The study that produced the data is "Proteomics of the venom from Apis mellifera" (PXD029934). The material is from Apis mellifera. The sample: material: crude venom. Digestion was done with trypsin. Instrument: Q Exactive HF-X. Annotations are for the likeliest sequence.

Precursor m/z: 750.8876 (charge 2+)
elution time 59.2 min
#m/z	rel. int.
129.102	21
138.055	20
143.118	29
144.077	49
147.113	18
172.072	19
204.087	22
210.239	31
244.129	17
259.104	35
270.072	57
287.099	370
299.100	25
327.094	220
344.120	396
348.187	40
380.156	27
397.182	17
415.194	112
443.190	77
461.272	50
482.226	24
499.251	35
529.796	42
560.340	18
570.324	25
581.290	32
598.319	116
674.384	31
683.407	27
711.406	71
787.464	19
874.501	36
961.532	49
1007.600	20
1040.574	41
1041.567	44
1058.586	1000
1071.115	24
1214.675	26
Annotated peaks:
129.102	y1-H2O
144.077	a1
147.113	y1
172.072	b1
244.129	y2-NH3
259.104	a2
270.072	b2-NH3
287.099	b2
327.094	b3-NH3
344.120	b3
348.187	y3
415.194	a4
443.190	b4
461.272	y4
499.251	int PSSLN
529.796	y10²⁺
560.340	y5
570.324	y11-H2O²⁺
598.319	int PSSLNV
674.384	y6
787.464	y7
874.501	y8
961.532	y9
1040.574	y10-H2O
1041.567	y10-NH3
1058.586	y10
1214.675	y12
Top hit: (cam)-NDGVPSSLNVISNK
Confidence: 0.70
Other possibilities: ND(cam)GVPSSLNVISNK, probability 0.15; none of these, probability 0.15
Same sequence; the site is what is uncertain.
Protein match: Major royal jelly protein 9 (Mrjp9, A0A7M6W880)
Protein's organism: Apis mellifera
Precursor neutral mass: 1499.761 Da